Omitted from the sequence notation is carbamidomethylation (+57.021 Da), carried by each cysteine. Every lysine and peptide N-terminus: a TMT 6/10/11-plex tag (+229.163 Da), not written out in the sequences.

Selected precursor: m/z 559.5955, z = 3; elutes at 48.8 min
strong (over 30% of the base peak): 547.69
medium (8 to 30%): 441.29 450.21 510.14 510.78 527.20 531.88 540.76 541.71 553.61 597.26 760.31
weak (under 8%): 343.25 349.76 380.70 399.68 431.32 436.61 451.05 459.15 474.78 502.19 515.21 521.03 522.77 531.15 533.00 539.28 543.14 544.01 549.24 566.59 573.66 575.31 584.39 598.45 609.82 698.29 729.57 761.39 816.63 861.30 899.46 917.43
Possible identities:
  ETAPTSTYSS[Phospho]PAR | 0.90
  ETAPTSTYS[Phospho]SPAR | 0.10
Mods: phosphorylation on S10
Mass error: -0.6 ppm
Protein's organism: Mus musculus
Observed mass: 1675.765 Da
Order not fixed by the main ion series: E1-T5, S6-T7, P11-R13
Annotated peaks (first sequence):
m/z 343.25: y3
m/z 380.70: y6++
m/z 399.68: b6-H2O++
m/z 450.21: b7-H2O++
m/z 474.78: y8++
m/z 510.14: y4
m/z 527.20: p-H3PO4+++
m/z 531.88: b8-H2O++
m/z 540.76: b8++
m/z 553.61: p-H2O+++
m/z 584.39: b9++
m/z 597.26: y5
m/z 598.45: y5 isotope
m/z 760.31: y6
m/z 761.39: y6 isotope
m/z 899.46: b7-H2O
m/z 917.43: b7

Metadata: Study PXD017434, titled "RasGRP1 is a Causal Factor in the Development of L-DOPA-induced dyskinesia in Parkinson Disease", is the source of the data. The origin of the sample is Mus musculus. Recorded for this sample: material: striatum; treatment: L-DOPA; extract: phosphopeptide enrichment (Fe-NTA). Digest: trypsin. Which instrument and fragmentation? Orbitrap Fusion and CID. Low-resolution MS/MS; allow 0.5 m/z on fragment masses.